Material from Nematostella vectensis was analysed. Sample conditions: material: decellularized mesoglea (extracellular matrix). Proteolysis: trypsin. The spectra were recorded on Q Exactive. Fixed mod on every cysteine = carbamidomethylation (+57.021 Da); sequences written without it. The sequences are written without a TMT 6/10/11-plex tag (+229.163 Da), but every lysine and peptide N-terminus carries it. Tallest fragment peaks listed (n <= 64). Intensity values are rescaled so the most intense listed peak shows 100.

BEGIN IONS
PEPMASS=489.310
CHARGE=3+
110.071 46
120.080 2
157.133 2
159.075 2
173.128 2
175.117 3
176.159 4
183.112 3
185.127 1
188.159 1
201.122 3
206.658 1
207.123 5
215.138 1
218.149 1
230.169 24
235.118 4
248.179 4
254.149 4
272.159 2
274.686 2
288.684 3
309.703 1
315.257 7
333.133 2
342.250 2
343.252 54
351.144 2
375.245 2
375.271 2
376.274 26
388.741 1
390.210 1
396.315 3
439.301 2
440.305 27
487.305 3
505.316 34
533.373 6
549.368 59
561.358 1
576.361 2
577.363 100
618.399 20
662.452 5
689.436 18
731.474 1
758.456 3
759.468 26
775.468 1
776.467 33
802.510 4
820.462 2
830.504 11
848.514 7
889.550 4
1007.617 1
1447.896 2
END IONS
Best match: IPHLSALEK [99%]
Modifications: only the fixed ones
Chemical formula: C62[13C]8H118N14[15N]2O17
Share of listed intensity explained: 89%
Bonds covered: 8 of 8
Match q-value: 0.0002
Protein: Uncharacterized protein (NEMVEDRAFT_v1g231999, A7RM76)
Residues: 28-36
Taxon: Nematostella vectensis
Residues whose order the peaks leave open: none
Assignments: 110.07 is imm(H), 157.13 is internal-AL-CO, 159.08 is internal-SA, 173.13 is internal-LS-CO, 183.11 is internal-LS-H2O, 185.13 is internal-AL, 201.12 is internal-LS, 207.12 is internal-PH-CO, 230.17 is whole tag, 235.12 is internal-PH, 254.15 is internal-LSA-H2O, 272.16 is internal-LSA, 309.70 is y3(2+), 315.26 is a1, 343.25 is b1, 376.27 is y1, 388.74 is y5(2+), 440.31 is b2, 487.31 is y2-H2O, 505.32 is y2, 549.37 is a3, 577.36 is b3, 618.40 is y3, 689.44 is y4, 758.46 is y5-H2O, 759.47 is b5-H2O, 776.47 is y5, 830.50 is b6-H2O, 848.51 is b6, 889.55 is y6